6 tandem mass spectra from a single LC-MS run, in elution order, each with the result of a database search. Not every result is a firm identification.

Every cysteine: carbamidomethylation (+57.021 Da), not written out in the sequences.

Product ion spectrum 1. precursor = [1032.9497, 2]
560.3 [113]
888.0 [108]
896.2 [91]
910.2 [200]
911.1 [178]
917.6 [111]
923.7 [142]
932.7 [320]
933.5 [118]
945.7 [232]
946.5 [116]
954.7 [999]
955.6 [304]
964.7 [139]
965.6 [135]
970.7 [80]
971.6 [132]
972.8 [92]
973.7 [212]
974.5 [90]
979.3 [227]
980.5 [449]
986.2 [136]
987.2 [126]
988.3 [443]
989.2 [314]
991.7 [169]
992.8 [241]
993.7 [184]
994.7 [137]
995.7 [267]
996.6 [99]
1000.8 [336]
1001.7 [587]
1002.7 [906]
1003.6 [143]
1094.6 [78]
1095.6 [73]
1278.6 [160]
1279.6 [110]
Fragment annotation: no ion series assigned
Possible sequences: no confident match
Precursor neutral mass: 2063.885 Da

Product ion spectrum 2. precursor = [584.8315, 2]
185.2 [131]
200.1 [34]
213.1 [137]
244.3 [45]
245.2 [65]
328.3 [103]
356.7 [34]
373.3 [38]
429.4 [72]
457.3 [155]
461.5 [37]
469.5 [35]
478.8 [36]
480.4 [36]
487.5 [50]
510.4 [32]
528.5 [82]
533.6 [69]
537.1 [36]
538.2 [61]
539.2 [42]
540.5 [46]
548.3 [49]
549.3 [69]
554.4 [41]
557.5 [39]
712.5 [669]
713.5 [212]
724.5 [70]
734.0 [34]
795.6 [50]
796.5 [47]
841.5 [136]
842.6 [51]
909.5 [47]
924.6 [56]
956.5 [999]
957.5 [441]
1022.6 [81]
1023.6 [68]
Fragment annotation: y8 956.5, y8 isotope 957.5, y6 713.5, b2 213.1, a2 185.2, b9 1022.6, b8 909.5, y3 373.3, y8++ 478.8
Possible sequences: {"VLNEQPDILK": "85%", "something else": "15%"}
PTMs: none
Elemental formula: C52H89N13O17
Protein match: IP11926p (Dmel\CG11893, Q9VBT2)
Residues: 182-191
Precursor neutral mass: 1167.648 Da

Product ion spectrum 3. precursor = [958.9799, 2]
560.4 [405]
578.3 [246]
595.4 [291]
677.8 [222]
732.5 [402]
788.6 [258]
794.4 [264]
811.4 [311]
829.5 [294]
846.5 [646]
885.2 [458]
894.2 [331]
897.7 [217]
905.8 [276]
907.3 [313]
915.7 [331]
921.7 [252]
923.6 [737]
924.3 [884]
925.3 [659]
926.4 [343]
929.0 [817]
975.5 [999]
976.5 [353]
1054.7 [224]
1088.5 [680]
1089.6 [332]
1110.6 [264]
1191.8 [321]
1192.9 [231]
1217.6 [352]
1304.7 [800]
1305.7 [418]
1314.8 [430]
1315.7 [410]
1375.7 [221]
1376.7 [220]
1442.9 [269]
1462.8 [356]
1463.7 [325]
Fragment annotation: y9 975.5, y12 1304.7, y10 1088.5, y8 846.5, y12 isotope 1305.7, y7 732.5, y14 1462.8, y9 isotope 976.5, y11 1217.6, y10 isotope 1089.6, y14 isotope 1463.7, b8-H2O 811.4, b8 829.5, b6-H2O 595.4, y15++ 788.6, b10-NH3 1054.7, y13 1375.7, y13 isotope 1376.7
Possible sequences: {"QVNLSASEIENSNGEVVK": "99%"}
PTMs: none
Elemental formula: C79H133N23O32
Precursor neutral mass: 1915.945 Da

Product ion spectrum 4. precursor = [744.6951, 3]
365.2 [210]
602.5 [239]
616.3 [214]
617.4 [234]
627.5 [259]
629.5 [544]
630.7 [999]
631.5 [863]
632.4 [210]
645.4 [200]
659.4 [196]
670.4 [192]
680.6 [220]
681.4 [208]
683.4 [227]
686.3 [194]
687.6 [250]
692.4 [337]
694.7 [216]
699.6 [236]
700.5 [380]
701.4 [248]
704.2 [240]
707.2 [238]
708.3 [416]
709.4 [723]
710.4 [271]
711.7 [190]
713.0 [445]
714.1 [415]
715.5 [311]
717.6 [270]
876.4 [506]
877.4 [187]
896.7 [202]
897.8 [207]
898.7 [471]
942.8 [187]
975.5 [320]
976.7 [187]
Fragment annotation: b11++ or y6 630.7, y7 717.6, y7-H2O 699.6, b12++ 694.7
Possible sequences: {"DEFPHSTSAWTKGASGVPMVK": "25%", "something else": "75%"}
Precursor neutral mass: 2231.063 Da

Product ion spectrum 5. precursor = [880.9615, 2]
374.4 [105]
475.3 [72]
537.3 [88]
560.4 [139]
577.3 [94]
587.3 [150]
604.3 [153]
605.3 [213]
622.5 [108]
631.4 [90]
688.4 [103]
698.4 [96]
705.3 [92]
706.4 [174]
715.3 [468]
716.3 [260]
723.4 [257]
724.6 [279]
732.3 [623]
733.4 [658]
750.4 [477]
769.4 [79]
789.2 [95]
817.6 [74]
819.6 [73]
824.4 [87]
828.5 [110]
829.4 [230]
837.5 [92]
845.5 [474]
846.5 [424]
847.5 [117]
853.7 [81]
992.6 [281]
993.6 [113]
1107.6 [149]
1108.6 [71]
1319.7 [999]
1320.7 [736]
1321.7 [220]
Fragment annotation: y12 1319.7, y12 isotope 1320.7, y7 732.3, y8 845.5, y9 992.6, y13++ 724.6, y10 1107.6, y5 560.4, y9 isotope 993.6, y8-NH3 828.5, y14++ 789.2, y6 631.4, y15++ 824.4, b7 769.4, y10 isotope 1108.6
Possible sequences: {"IAEKPDDFLTALNSAR": "99%"}
PTMs: none
Elemental formula: C77H125N21O26
Protein match: GM14617p (Mccc1, Q9V9T5)
Residues: 195-210
Precursor neutral mass: 1759.908 Da

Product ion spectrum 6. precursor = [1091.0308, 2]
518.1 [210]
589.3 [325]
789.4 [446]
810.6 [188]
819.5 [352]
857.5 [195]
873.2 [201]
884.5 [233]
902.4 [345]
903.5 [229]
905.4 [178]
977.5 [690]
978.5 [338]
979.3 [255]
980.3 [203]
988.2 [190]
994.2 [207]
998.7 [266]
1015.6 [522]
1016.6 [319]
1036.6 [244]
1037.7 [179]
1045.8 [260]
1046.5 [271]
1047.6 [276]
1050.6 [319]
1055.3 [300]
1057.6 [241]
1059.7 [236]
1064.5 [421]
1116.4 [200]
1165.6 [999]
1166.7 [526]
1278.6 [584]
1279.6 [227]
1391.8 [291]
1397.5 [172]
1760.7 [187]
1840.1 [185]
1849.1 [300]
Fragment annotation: no ion series assigned
Possible sequences: no peptide assigned
Precursor neutral mass: 2180.047 Da

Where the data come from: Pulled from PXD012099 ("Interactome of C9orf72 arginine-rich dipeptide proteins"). The analysed material came from Drosophila melanogaster. The study identifies in vivo interaction partners of the toxic C9orf72 arginine-rich dipeptide repeat proteins (polyGR, polyPR) in adult Drosophila neurons. Tagged dipeptide proteins were expressed in adult neurons and purified by tandem affinity purification for LC-MS/MS, with polyGA as negative control and three independent replicates. The sample: material: brain (adult neurons); genotype: elavGS-driven polyGR (90-100 repeats) with GSTAP tag; treatment: bait: polyGR; extract: tandem affinity purification (GSTAP). Peptides were produced with trypsin as the protease. Instrument: LTQ Orbitrap Velos; fragmentation: CID. The fragment scans are low resolution (about ±0.5 m/z).